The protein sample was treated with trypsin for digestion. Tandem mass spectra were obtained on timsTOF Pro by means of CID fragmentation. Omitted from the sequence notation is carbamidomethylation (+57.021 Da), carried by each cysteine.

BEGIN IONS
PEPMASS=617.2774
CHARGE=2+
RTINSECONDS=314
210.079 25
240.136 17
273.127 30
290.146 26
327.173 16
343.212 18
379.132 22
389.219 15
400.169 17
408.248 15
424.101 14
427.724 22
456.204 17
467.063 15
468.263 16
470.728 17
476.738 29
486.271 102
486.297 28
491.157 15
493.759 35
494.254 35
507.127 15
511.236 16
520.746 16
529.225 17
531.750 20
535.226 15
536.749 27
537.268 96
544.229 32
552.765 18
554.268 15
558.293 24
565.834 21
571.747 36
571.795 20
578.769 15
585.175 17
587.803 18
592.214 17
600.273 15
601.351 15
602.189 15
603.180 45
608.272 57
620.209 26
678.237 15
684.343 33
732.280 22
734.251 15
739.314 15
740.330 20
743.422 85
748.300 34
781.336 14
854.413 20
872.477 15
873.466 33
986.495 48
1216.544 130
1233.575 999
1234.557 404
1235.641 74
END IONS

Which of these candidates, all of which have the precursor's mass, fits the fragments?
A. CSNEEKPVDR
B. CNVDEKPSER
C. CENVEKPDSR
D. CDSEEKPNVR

Choice A (CSNEEKPVDR). How many b and y ions match? 8 for A, 1 for B, 1 for C and 1 for D.

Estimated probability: 0.99
Matched peaks: 290.146 -> y2 | 389.219 -> y3 | 486.271 -> y4 | 743.422 -> y6 | 986.495 -> y8 | 493.759 -> y8(2+) | 537.268 -> y9(2+) | 491.157 -> b4 | 620.209 -> b5 | 748.300 -> b6 | 468.263 -> y4-H2O | 427.724 -> y7-H2O(2+) | 602.189 -> b5-H2O | 603.180 -> b5-NH3 | 608.272 -> precursor-H2O(2+)